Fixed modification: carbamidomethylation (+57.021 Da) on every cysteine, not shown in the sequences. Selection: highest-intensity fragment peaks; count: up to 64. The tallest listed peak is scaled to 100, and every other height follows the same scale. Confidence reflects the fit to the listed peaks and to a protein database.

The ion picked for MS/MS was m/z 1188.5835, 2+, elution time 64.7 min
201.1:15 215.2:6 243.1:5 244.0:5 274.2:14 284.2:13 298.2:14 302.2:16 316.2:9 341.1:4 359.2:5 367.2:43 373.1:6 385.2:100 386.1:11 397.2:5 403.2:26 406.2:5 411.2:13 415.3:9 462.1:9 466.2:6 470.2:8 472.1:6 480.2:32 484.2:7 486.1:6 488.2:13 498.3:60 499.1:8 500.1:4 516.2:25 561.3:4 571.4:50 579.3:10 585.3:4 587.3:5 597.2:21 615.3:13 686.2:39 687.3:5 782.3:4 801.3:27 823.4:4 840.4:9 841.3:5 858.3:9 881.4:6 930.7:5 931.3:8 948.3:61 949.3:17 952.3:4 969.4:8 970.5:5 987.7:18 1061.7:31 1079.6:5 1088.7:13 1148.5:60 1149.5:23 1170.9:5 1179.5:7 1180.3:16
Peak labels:
201.1,b2
274.2,y2 or a3
284.2,b3-H2O
302.2,b3
385.2,b4-H2O
386.1,b4-H2O isotope
403.2,b4
411.2,y3
488.2,a5
498.3,b5-H2O
499.1,b5-H2O isotope
516.2,b5
571.4,y4
587.3,a6
597.2,b6-H2O
615.3,b6
686.2,y5
687.3,y5 isotope
801.3,y6
840.4,b8-H2O
858.3,b8
881.4,y14 2+
948.3,y7
949.3,y7 isotope
969.4,b9-H2O
987.7,b9 or y16 2+
1061.7,y8
1088.7,y18 2+
1148.5,y9
1149.5,y9 isotope
1179.5,precursor-H2O 2+
Rank 1: SITTIVNEELQSIFDDCHVR
How sure: near certain
Precursor mass error: +4.1 ppm; Explained intensity: 73%; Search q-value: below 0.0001; Protein: Phosphoribosylaminoimidazole-succinocarboxamide synthase (purC, P12046); Protein's organism: Bacillus subtilis; Order not shown by the fragments: S1-I2, N7-E8, E9-Q11, H18-R20

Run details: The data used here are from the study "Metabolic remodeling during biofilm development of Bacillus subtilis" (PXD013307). Origin (species): Bacillus subtilis subsp. subtilis NCIB 3610 = ATCC 6051 = DSM 10. The sample: strain: NCIB 3610; material: pellicle biofilm cells; time: 28 h. The enzyme used for digestion was trypsin. Fragmentation technique: HCD. MS2 resolution: low (0.5 m/z tolerance).